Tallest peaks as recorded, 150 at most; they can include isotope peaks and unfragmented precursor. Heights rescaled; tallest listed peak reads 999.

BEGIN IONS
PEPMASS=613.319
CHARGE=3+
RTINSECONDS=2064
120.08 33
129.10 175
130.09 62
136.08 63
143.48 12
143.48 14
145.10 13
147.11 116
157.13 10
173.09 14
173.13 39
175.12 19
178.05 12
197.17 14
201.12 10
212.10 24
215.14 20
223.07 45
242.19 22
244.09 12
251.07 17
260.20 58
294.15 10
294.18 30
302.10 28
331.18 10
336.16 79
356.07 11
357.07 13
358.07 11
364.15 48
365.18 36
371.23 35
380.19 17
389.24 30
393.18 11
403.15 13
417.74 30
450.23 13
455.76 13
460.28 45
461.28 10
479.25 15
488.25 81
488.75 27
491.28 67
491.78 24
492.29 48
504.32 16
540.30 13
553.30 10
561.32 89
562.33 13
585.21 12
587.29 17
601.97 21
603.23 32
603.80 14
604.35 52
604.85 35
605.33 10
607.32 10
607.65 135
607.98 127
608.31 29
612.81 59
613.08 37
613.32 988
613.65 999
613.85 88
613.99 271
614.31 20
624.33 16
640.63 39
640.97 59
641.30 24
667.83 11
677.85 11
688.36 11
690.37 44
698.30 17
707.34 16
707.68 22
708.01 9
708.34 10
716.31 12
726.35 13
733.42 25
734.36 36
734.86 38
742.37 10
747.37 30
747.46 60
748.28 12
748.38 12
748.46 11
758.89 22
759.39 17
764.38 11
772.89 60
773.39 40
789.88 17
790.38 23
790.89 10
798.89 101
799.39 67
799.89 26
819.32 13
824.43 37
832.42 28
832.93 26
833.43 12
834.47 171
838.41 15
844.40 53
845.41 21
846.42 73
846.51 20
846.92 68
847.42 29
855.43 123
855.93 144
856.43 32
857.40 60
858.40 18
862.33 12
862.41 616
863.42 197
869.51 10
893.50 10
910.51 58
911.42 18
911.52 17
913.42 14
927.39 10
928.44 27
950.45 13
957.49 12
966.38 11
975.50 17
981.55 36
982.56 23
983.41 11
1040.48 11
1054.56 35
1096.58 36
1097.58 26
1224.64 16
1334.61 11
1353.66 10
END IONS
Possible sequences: {"KLENEQDAYSRPLFK": "99%"}
Modifications: none; Molecular formula: C82H128N22O26; Monoisotopic mass: 1836.9370 Da; Explained intensity: 58%; Cleavages seen: 11 of 14; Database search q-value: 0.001; Protein match: Condensin complex subunit 1 (dpy-28, Q9U2M1); Location: 904-918; Cleavage: one end was not made by the enzyme; Order taken from the database: N4-E5, S10-R11, P12-L13
Labelled peaks: 147.11 y1; 294.18 y2; 504.32 y4; 747.46 y6; 910.51 y7; 455.76 y7++; 981.55 y8; 491.28 y8++; 1096.58 y9; 1224.64 y10; 734.36 y12++; 798.89 y13++; 855.43 y14++; 242.19 b2; 371.23 b3; 742.37 b6; 857.40 b7; 928.44 b8; 667.83 b11++; 772.89 b13++; 846.42 b14++; 129.10 y1-H2O; 130.09 y1-NH3; 789.88 y13-H2O++; 911.42 b8-NH3; 707.34 b12-H2O++; 607.32 prec-H2O+++; 607.65 prec-NH3+++; 613.32 prec+++; 120.08 imm(F); 136.08 imm(Y); 491.78 y8++ isotope; 607.98 prec-NH3+++ isotope; 608.31 prec-NH3+++ 2nd isotope; 613.65 prec+++ isotope; 613.99 prec+++ 2nd isotope; 734.86 y12++ isotope; 748.46 y6 isotope; 773.39 b13++ isotope; 790.38 y13-H2O++ isotope; 799.39 y13++ isotope; 799.89 y13++ 2nd isotope; 846.92 b14++ isotope; 847.42 b14++ 2nd isotope; 855.93 y14++ isotope; 856.43 y14++ 2nd isotope; 858.40 b7 isotope; 911.52 y7 isotope; 982.56 y8 isotope; 1097.58 y9 isotope

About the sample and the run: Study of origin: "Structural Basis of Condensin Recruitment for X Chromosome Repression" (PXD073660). Organism(s): Caenorhabditis elegans. Sample details: treatment: BS3 cross-linking; dose: 0.5 mM BS3; extract: in-gel trypsin digest of cross-linked bands. Protease used: trypsin. Instrument = Orbitrap Ascend.